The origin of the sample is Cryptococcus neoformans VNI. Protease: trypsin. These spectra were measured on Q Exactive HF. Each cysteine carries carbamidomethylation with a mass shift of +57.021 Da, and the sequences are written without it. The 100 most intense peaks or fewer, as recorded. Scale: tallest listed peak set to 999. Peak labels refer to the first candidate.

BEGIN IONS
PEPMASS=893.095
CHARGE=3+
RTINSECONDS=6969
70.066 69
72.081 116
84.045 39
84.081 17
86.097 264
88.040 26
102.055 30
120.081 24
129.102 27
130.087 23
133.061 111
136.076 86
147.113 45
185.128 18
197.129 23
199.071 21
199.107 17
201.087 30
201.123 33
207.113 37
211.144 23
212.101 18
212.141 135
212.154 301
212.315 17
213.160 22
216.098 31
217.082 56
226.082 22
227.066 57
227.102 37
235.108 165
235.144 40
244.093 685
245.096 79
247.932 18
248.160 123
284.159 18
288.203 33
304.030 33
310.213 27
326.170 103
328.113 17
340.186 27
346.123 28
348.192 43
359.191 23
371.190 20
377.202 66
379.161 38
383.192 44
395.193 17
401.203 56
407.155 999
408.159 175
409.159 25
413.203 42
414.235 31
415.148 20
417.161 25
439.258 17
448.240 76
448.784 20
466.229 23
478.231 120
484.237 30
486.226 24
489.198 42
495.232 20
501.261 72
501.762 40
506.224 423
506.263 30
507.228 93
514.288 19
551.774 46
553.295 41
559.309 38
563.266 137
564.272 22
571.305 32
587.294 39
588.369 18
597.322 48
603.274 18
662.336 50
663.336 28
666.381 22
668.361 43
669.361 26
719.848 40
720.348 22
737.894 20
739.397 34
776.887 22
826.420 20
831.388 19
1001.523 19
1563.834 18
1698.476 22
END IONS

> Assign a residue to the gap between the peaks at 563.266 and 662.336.
With a residue mass of 99.068, valine (V) matches the gap of 99.070.

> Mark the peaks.
imm P 70.066
imm V 72.081
imm E-H2O 84.045
imm K-NH3 84.081
imm L/I 86.097
a1 88.040
imm E 102.055
y1-H2O 129.102
y1-NH3 130.087
imm Y 136.076
y1 147.113
internal AL 185.128
internal VP 197.129
internal SE-H2O 199.071
internal PE-CO 199.107
internal AE 201.087
internal PL 211.144
a2 216.098
internal SE 217.082
b2-H2O 226.082
b2-NH3 227.066
internal PE 227.102
b2 244.093
b2 iso1 245.096
y2 248.160
internal VPE 326.170
internal SEE-H2O 328.113
internal PLE 340.186
internal SEE 346.123
y3-H2O 359.191
y3 377.202
a3 379.161
b3 407.155
b3 iso1 408.159
b3 iso2 409.159
internal PEVS 413.203
internal ASEE 417.161
internal PLEV 439.258
y4 448.240
a4 478.231
internal PEVSA 484.237
b4-NH3 489.198
y9++ 501.261
y9++ iso1 501.762
b4 506.224
b4 iso1 507.228
y5 563.266
y5 iso1 564.272
internal PEVSAL 597.322
b5 603.274
y6 662.336
y6 iso1 663.336
b7 831.388
y9 1001.523

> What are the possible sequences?
DQYVPEVSALAASEESPLEVDAETK (99%)

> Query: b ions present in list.
b2, b3, b4, b5 and b7.

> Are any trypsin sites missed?
No missed sites.

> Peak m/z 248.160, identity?
The peak at m/z 248.160 belongs to y2, i.e. the last 2 residues (TK), charge 1+.

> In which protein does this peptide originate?
Small subunit ribosomal protein S17 (CNAG_01170, J9VTE3), residues 82 to 106.